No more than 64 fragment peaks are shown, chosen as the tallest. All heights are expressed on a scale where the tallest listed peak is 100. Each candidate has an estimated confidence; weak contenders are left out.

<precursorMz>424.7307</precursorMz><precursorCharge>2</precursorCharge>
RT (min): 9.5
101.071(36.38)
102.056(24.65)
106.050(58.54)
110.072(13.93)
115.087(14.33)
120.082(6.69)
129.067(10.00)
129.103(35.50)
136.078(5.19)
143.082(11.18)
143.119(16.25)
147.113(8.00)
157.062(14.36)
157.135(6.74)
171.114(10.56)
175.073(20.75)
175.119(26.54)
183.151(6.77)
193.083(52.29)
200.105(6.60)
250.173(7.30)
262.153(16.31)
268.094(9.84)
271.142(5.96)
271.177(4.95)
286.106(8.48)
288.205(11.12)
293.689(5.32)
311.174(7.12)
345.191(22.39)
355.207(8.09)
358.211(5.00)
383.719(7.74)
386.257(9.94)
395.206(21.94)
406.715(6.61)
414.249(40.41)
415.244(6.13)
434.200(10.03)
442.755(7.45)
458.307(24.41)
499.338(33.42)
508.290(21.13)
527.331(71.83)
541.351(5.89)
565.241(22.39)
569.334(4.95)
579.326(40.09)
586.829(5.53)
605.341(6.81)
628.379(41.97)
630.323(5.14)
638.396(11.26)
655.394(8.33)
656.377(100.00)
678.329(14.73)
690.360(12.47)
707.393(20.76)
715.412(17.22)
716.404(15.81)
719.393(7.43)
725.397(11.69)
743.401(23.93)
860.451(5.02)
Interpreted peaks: 106.050 y1; 193.083 y2; 414.249 b4; 527.331 b5; 656.377 b6; 175.073 y2-H2O; 725.397 b7-H2O; 499.338 a5; 628.379 a6; 102.056 imm E
Potential peptides:
* SRGLIESS	fairly confident
Elemental formula: C34H61N11O14
Precursor error: +8.1 ppm
Explained intensity: 40%
Bonds covered: 4 of 7
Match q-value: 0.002
Organism: Acididesulfobacillus acetoxydans
Observed mass: 847.447 Da
Residues whose order the peaks leave open: S1-L4

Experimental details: Material from Acididesulfobacillus acetoxydans was analysed. Cells sonicated, proteins reduced, alkylated, captured by protein aggregation capture, trypsin digested, C8 cleanup; nanoLC EASY-nLC1000 C18 50 min gradient, Orbitrap Exploris 480 DDA, MaxQuant LFQ. Sample details: strain: DSM 29876; material: cells; medium: anoxic basal medium with glycerol and yeast extract; time: mid-exponential phase; treatment: sulfate as electron acceptor (20 mM sulfate). enzyme=trypsin. Precursors were fragmented using HCD; instrument: Orbitrap Exploris 480.